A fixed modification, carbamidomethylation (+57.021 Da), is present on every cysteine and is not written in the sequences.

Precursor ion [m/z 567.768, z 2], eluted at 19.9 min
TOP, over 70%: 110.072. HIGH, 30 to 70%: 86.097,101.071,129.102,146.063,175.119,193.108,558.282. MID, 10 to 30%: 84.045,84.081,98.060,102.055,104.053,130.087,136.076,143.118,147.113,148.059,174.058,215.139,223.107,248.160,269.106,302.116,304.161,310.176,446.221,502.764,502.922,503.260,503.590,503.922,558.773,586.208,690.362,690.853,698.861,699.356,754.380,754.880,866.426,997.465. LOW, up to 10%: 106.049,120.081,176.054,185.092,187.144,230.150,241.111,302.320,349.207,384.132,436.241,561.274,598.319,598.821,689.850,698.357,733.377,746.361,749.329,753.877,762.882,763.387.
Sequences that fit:
1. HMDMALSTTK: 99%
Mods: none | Formula: C46H79N13O16S2 | Theoretical neutral mass: 1133.5209 Da | Intensity explained: 36% | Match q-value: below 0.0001 | Measured neutral mass: 1133.521 Da | Order taken from the database: M4-A5
Matched peaks: 147.113 = y1, 248.160 = y2, 349.207 = y3, 436.241 = y4, 866.426 = y8, 997.465 = y9, 269.106 = b2, 384.132 = b3, 586.208 = b5, 129.102 = y1-H2O, 130.087 = y1-NH3, 230.150 = y2-H2O, 241.111 = a2, 84.081 = imm(K-NH3), 86.097 = imm(L/I), 104.053 = imm(M), 110.072 = imm(H)

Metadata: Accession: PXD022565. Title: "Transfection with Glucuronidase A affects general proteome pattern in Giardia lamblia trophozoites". The material is from Giardia duodenalis assemblage B. Sample details: strain: WBC6; material: trophozoites; genotype: wild type (untransfected); medium: modified TYI-S-33. Cleavage enzyme: trypsin. Mass spectrometer Q Exactive HF, fragmentation HCD.